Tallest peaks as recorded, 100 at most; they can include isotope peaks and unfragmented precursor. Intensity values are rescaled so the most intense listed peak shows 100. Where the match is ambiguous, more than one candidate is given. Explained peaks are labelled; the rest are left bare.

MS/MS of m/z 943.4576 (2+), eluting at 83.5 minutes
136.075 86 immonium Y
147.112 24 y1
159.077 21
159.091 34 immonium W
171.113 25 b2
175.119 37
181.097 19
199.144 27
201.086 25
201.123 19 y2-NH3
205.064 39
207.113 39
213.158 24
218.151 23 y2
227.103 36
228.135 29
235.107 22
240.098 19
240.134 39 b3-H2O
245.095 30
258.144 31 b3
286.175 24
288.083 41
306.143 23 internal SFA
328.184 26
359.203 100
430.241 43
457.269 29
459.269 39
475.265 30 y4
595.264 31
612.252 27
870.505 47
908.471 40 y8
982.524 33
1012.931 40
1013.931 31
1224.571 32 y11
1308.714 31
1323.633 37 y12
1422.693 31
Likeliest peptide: GISFASVNSDGVYNAWAK [high]
Mods: none
Calculated monoisotopic mass: 1884.9006 Da
Precursor error: +0.0 ppm
Intensity explained: 32%
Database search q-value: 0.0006
Organism: Phaeocystis antarctica
Neutral mass: 1884.901 Da
Order not fixed by the main ion series: G1-I2, F4-S6, N8-D10, G11-N14, A15-W16

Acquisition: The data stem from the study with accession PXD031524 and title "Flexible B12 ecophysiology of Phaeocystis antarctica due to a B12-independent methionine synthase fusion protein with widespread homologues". The sample material stems from Phaeocystis antarctica. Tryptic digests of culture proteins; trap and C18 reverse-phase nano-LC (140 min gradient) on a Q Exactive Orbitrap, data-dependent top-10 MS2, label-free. The protease used was trypsin. MS/MS acquired on Q Exactive.